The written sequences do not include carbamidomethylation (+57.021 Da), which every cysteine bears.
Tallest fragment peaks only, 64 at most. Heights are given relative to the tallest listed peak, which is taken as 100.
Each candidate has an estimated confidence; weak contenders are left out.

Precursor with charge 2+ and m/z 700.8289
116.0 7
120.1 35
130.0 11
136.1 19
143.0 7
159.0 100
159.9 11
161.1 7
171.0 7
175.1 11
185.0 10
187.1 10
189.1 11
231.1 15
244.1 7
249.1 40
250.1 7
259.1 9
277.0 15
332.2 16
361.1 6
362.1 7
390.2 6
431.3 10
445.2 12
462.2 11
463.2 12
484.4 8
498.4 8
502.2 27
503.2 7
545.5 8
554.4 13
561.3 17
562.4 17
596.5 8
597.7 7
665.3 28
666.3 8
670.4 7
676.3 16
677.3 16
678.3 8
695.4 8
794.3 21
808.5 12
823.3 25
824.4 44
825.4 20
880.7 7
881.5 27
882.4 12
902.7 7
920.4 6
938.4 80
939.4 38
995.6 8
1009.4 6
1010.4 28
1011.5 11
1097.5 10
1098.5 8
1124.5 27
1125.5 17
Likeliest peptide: EFWGSEYAVFR[+10.0083]
How sure: very strong
Mods: a heavy SILAC label on R11; Formula: C61[13C]6H87N11[15N]4O18; Precursor mass error: -0.3 ppm; Explained intensity: 55%; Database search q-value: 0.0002; Precursor neutral mass: 1399.643 Da; Stretches of unproven order: E1-F2
Marked peaks: y1 = 185.0; y2 = 332.2; y3 = 431.3; y4 = 502.2; y5 = 665.3; y6 = 794.3; y7 = 881.5; y8 = 938.4; y9 = 1124.5; b2 = 277.0; b3 = 463.2; y4-H2O = 484.4; y8-H2O = 920.4; b2-H2O = 259.1; b3-H2O = 445.2; a2 = 249.1; imm. F = 120.1; imm. Y = 136.1; imm. W = 159.0; y5 13C = 666.3; y7 13C = 882.4; y8 13C = 939.4; y9 13C = 1125.5

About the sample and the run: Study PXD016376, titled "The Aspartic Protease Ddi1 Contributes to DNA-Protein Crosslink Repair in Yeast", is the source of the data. Origin (species): Saccharomyces cerevisiae. Chromatin pellets in 8 M urea, reduced/alkylated, Benzonase plus LysC then trypsin digestion, C18 desalting; 50 cm C18 nano-LC (nLC1000) on Orbitrap Fusion, HCD/EThcD fragmentation, ion-trap MS/MS, SILAC quantification. Sample conditions: material: chromatin fraction. For digestion, trypsin was used. Acquisition: HCD on Orbitrap Fusion. Fragment tolerance: 0.5 m/z.